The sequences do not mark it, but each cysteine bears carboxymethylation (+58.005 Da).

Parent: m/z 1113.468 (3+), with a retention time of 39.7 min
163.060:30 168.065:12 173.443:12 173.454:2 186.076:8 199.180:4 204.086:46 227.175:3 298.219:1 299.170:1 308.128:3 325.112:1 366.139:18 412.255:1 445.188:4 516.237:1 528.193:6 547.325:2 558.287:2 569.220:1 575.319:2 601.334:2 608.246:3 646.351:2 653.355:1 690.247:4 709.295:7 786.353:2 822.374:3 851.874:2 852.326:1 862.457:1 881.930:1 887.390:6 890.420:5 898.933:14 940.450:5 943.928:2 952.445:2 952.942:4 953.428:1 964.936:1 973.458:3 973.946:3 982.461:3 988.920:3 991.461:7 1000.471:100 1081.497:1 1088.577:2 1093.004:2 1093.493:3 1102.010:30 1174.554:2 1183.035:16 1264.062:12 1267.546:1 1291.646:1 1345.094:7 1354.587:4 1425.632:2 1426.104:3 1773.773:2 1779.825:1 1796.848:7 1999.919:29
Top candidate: LLANYASQN(HexNAc2Hex7)ITYHCK with an M+1 precursor
Probability: 0.90
Mods: an N-glycan of composition HexNAc2Hex7 on N9
Monoisotopic mass: 3336.3848 Da
Intensity explained: 72%
Taxon: Homo sapiens
Residues the ladder does not order: A3-N4, S7-N9, C14-K15
Fragment annotation: 308.128 is y(2) | 445.188 is y(3) | 608.246 is y(4) | 709.295 is y(5) | 822.374 is y(6) | 227.175 is b(2) | 412.255 is b(4) | 575.319 is b(5) | 646.351 is b(6) | 1088.577 is b(10) | 558.287 is b(5)-NH3 | 199.180 is a(2) | 547.325 is a(5) | 168.065 is oxonium HexNAc-2H2O | 186.076 is oxonium HexNAc-H2O | 204.086 is oxonium HexNAc | 366.139 is oxonium HexHexNAc | 528.193 is oxonium Hex2HexNAc | 898.933 is Y0++ | 1000.471 is Y1++ | 1102.010 is Y2++ | 1183.035 is Y3++ | 1264.062 is Y4++ | 1345.094 is Y5++ | 1796.848 is Y0 | 1999.919 is Y1 | 299.170 is int(LAN)

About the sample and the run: The sample is from Homo sapiens. Sample conditions: strain: adipose-derived mesenchymal stromal cells; material: conditioned medium; treatment: none (resting); extract: proteins retained on 3 kDa filter. Protease used: trypsin. The mass spectrometer was Orbitrap Fusion.